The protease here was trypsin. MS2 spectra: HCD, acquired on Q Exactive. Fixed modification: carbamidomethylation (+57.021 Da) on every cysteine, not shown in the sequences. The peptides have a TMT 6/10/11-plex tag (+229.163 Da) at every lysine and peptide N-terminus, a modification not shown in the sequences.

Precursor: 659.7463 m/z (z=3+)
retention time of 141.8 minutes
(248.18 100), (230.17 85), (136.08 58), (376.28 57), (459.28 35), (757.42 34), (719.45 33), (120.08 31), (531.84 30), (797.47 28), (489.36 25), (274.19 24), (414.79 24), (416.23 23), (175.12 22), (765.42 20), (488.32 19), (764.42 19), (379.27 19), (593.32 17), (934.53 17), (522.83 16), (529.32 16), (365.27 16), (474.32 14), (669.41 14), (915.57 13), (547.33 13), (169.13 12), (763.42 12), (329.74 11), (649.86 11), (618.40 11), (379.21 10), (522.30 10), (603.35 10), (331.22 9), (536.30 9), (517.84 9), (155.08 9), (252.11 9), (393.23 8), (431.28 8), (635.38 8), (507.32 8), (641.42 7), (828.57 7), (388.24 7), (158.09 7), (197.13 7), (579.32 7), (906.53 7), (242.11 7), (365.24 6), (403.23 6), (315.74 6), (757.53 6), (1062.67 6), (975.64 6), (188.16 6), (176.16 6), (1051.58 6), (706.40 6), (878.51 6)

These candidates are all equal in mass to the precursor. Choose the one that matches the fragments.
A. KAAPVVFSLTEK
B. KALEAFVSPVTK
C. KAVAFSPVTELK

Candidate C. Matched b and y ions: 3 for A, 2 for B and 14 for C.

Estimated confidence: fairly confident, 90%
Labelled peaks: {"120.08": "imm F", "230.17": "intact tag", "329.74": "b2++", "376.28": "y1+", "379.27": "b3++", "414.79": "b4++", "488.32": "b5++", "489.36": "y2+", "522.83": "b6-H2O++", "531.84": "b6++", "618.40": "y3+", "719.45": "y4+", "757.53": "b3+", "828.57": "b4+", "915.57": "y6+", "975.64": "b5+", "1062.67": "b6+"}